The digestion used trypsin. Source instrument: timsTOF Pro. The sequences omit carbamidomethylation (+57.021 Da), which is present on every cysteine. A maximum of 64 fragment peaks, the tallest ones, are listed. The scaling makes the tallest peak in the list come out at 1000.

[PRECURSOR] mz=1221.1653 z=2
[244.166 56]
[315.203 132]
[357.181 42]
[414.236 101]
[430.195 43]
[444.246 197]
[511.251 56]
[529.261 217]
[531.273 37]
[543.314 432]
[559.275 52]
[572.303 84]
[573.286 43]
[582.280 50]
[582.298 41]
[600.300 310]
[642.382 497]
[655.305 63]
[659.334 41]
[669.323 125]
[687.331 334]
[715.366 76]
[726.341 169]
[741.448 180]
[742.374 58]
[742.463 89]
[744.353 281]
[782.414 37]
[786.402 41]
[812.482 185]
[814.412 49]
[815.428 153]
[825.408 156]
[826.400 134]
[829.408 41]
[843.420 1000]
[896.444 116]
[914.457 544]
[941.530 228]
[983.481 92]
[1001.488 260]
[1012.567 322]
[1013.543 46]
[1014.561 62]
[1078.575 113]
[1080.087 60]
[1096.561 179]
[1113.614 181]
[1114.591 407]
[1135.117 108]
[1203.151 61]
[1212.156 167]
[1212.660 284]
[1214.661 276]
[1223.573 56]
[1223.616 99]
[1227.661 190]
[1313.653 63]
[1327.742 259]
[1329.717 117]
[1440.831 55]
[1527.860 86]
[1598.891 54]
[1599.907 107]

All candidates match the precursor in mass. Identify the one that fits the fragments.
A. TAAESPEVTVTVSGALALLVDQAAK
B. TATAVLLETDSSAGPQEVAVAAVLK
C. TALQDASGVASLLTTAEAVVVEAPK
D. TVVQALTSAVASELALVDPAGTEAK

Option C, TALQDASGVASLLTTAEAVVVEAPK. A count of matched b and y ions gives 1 for A, 2 for B, 26 for C and 0 for D.

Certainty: 0.99
Annotated peaks: [(244.17, "y2 +PK"), (315.20, "y3 +A"), (444.25, "y4 +E"), (543.31, "y5 +V"), (642.38, "y6 +V"), (741.45, "y7 +V"), (812.48, "y8 +A"), (941.53, "y9 +E"), (1012.57, "y10 +A"), (1113.61, "y11 +T"), (1214.66, "y12 +T"), (1327.74, "y13 +L"), (1440.83, "y14 +L"), (1527.86, "y15 +S"), (1598.89, "y16 +A"), (1078.58, "y22²⁺"), (1135.12, "y23²⁺ +L"), (414.24, "b4"), (529.26, "b5 +D"), (600.30, "b6 +A"), (687.33, "b7 +S"), (744.35, "b8 +G"), (843.42, "b9 +V"), (914.46, "b10 +A"), (1001.49, "b11 +S"), (1227.66, "b13 +LL"), (511.25, "b5-H2O"), (669.32, "b7-H2O"), (726.34, "b8-H2O"), (825.41, "b9-H2O"), (826.40, "b9-NH3"), (896.44, "b10-H2O"), (983.48, "b11-H2O"), (1096.56, "b12-H2O"), (572.30, "a6"), (659.33, "a7"), (815.43, "a9"), (1212.16, "p-H2O²⁺"), (1212.66, "p-H2O²⁺ isotope")]